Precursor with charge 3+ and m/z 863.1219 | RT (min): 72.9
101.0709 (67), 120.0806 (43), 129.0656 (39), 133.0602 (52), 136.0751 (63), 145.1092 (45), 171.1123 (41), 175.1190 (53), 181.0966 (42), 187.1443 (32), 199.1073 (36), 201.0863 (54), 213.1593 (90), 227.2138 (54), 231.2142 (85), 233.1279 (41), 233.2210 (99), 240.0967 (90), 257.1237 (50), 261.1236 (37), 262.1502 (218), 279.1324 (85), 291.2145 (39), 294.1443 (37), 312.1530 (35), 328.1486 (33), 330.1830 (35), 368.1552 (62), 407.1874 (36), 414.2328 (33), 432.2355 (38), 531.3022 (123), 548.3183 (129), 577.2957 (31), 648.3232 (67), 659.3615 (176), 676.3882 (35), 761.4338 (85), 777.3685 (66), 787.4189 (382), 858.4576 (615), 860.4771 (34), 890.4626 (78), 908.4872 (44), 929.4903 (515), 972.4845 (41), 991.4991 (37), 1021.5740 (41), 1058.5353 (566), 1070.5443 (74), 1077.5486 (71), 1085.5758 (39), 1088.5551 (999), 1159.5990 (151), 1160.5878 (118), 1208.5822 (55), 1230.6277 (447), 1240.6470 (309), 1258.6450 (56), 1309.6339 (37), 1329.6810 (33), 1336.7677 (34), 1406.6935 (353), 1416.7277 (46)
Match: [iTRAQ4plex]-WTVQQAAELSVAAPTIEASLDSR 99%
Modified residues: an iTRAQ 4-plex tag on the N-terminus | Monoisotopic mass: 2586.3411 Da | Backbone bonds with an ion: 19 of 22 | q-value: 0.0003 | Precursor neutral mass: 2586.344 Da
Peak labels:
101.0709 → imm. Q
145.1092 → cleaved tag
171.1123 → internal VA
175.1190 → y(1)
181.0966 → internal PT-H2O
199.1073 → internal PT
201.0863 → internal AE
257.1237 → internal QQ
262.1502 → y(2)
432.2355 → b(2)
531.3022 → b(3)
577.2957 → y(5)
648.3232 → y(6)
659.3615 → b(4)
777.3685 → y(7)
787.4189 → b(5)
858.4576 → b(6)
890.4626 → y(8)
929.4903 → b(7)
991.4991 → y(9)
1058.5353 → b(8)
1070.5443 → y(10)-H2O
1088.5551 → y(10)
1159.5990 → y(11)
1230.6277 → y(12)
1240.6470 → b(10)-H2O
1258.6450 → b(10)
1329.6810 → y(13)
1416.7277 → y(14)

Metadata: Species listed for the study: Triticum aestivum and Triticum turgidum subsp. durum. Experimental condition: material: wholemeal flour (grain); extract: total extractable protein (50% 1-propanol, Tris-HCl, DTT), tryptic peptides; itraq mix: control cultivar (114, 116) and ATI-silenced line (115, 117). Peptides were generated by digestion with trypsin. Spectrometer: Q Exactive HF.